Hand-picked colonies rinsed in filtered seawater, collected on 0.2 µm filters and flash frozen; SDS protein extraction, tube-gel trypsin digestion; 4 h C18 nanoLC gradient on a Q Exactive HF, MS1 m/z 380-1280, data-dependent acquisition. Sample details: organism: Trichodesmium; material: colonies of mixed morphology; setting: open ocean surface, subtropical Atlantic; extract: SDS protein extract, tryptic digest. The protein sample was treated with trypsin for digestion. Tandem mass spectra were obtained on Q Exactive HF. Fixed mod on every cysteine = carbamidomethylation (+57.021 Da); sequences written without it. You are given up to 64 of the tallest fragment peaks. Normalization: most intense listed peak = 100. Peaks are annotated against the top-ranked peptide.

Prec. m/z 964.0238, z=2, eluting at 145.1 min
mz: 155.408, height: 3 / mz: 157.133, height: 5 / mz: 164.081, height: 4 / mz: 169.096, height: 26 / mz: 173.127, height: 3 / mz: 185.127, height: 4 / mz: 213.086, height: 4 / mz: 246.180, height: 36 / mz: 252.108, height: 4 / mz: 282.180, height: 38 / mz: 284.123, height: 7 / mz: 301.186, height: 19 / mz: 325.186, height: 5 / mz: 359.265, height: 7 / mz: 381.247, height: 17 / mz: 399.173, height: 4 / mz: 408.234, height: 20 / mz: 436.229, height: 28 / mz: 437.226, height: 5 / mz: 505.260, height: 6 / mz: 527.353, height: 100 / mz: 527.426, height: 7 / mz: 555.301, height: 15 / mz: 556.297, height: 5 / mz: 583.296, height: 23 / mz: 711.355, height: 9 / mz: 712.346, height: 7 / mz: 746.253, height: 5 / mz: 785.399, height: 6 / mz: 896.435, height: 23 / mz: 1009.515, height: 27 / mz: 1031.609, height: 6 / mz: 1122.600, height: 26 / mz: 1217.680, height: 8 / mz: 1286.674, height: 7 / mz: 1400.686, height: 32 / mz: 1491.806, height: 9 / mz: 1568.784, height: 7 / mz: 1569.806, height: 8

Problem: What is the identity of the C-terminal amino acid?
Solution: It is lysine (K).

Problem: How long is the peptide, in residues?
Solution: It has 18 residues.

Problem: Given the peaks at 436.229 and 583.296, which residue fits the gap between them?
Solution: Observed 147.067, residue mass 147.068, matched to phenylalanine (F).

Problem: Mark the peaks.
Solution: y2 +VK = 246.180 | y3 +I = 359.265 | y5 +PA = 527.353 | y9 = 1031.609 | y13 = 1491.806 | b2 +AL = 185.127 | b5 +GGH = 436.229 | b6 +F = 583.296 | b7 +Q = 711.355 | b9 +GQ = 896.435 | b10 +L = 1009.515 | b10²⁺ = 505.260 | b11 +I = 1122.600 | b13 +YD = 1400.686 | b15 +PA = 1568.784 | a2 = 157.133 | a5 = 408.234 | a6 = 555.301 | int PA = 169.096 | int DP = 213.086 | int GGH = 252.108 | int PAI = 282.180 | int DPA = 284.123 | int PAIV = 381.247 | int GGHF = 399.173

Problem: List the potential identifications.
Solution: ALGGHFQGQLIYDPAIVK
Match confidence: high
Also possible: none in contention

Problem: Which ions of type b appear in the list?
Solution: b2, b5, b6, b7, b9, b10, b11, b13 and b15.

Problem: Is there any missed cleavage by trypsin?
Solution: None present.

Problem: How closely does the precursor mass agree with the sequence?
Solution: With a calculated m/z of 964.0254, the error comes to -1.7 ppm.